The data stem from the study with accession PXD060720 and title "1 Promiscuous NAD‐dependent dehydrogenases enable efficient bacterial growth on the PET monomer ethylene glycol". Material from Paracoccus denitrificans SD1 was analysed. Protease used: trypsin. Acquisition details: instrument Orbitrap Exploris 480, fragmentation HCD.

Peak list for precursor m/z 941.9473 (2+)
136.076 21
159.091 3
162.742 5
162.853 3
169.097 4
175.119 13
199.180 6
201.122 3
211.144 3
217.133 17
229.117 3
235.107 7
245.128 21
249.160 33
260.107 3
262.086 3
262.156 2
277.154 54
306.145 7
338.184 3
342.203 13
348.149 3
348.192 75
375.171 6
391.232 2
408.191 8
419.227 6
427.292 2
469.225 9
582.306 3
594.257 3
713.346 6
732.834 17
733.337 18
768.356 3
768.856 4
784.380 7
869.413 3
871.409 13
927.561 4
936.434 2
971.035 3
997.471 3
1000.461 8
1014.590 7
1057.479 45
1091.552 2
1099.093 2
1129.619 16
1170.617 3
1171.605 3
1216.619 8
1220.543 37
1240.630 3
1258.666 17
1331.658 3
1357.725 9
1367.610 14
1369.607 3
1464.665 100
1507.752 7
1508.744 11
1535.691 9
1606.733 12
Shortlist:
#1 LYAAPFYGESAMIMYR, 99%
Modifications: none
Calculated monoisotopic mass: 1881.8794 Da
Mass error: +0.4 ppm
Share of listed intensity explained: 78%
Bonds covered: 14 of 15
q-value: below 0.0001
Taxon: Paracoccus denitrificans
Neutral mass: 1881.880 Da
Residues the ladder does not order: L1-Y2
Matched peaks:
  1464.67 y12
  348.19 b3
  277.15 b2
  1057.48 y9
  1220.54 y10
  249.16 a2
  136.08 Imm-Y
  245.13 int. PF
  733.34 y12++ isotope
  732.83 y12++
  217.13 int. PF-CO
  1367.61 y11
  175.12 y1
  871.41 y7
  1606.73 y14
  469.23 y3
  1535.69 y13
  1000.46 y8
  408.19 int. PFY
  235.11 int. YA
  306.15 int. YAA
  784.38 y6
  713.35 y5
  419.23 b4
  768.86 y13++ isotope
  169.10 int. AP
  582.31 y4
  768.36 y13++
  338.18 y2
  594.26 int. PFYGE
  391.23 a4